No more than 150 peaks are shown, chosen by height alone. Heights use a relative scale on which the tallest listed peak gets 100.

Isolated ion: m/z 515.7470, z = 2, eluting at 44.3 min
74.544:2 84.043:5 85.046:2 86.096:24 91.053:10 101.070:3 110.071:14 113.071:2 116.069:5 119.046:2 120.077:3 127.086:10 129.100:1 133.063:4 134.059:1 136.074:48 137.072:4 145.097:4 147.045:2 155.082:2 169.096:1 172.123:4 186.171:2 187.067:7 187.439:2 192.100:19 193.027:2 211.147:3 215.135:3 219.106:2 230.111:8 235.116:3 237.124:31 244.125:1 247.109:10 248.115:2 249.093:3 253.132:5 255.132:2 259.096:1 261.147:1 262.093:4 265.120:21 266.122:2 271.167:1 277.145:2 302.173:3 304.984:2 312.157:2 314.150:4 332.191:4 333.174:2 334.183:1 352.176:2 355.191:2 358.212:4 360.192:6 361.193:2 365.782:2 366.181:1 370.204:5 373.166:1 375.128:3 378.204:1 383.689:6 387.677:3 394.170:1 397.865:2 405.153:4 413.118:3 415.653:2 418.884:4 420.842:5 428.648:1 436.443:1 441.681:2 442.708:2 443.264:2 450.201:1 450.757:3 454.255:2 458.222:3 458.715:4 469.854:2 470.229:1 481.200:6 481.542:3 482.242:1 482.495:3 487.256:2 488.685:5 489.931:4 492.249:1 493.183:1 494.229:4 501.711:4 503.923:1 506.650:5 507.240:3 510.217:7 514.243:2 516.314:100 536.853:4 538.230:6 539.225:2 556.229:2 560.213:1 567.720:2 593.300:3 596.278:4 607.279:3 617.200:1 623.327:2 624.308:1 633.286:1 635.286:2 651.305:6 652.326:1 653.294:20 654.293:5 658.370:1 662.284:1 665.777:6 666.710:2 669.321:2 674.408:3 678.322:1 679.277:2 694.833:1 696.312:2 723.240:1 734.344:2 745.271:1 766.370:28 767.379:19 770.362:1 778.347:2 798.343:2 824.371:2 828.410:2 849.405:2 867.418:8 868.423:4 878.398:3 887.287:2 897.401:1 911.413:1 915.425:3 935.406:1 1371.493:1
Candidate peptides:
1. YTLGDEVHP (near certain, 98%)
Chemical formula: C46H67N11O16 | Calculated monoisotopic mass: 1029.4767 Da | Explained intensity: 40% | Measured neutral mass: 1029.479 Da | Residues the ladder does not order: D5-V7
Marked peaks:
84.043	immonium E-H2O
86.096	immonium L/I
110.071	immonium H
116.069	y1
136.074	immonium Y
237.124	a2
247.109	b2-H2O
253.132	y2
265.120	b2
266.122	b2 isotope
360.192	b3-H2O
361.193	b3-H2O isotope
366.181	int. EVH
378.204	b3
383.689	y7++
458.222	b8++
507.240	precursor-NH3++
596.278	y5
635.286	y6-H2O
653.294	y6
654.293	y6 isotope
766.370	y7
767.379	y7 isotope
778.347	b7
849.405	y8-H2O
867.418	y8
868.423	y8 isotope
897.401	b8-H2O
915.425	b8

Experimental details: The origin of the sample is Haloferax mediterranei ATCC 33500. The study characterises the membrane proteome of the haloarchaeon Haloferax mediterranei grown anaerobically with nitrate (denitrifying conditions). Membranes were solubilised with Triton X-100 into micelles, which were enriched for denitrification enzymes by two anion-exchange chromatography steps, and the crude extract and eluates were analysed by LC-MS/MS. Sample conditions: strain: R-4 (ATCC 33500); material: membrane fraction (detergent micelles); genotype: wild type; treatment: anaerobic with 50 mM nitrate (denitrifying); time: 6 days anaerobic incubation; medium: 20% salt water with 0.5% yeast extract; extract: Triton X-100 solubilised membrane proteins; method: reversed-phase peptide LC, positive ESI QTOF, Auto MS/MS. The enzyme used for digestion was trypsin. Fragmented by CID.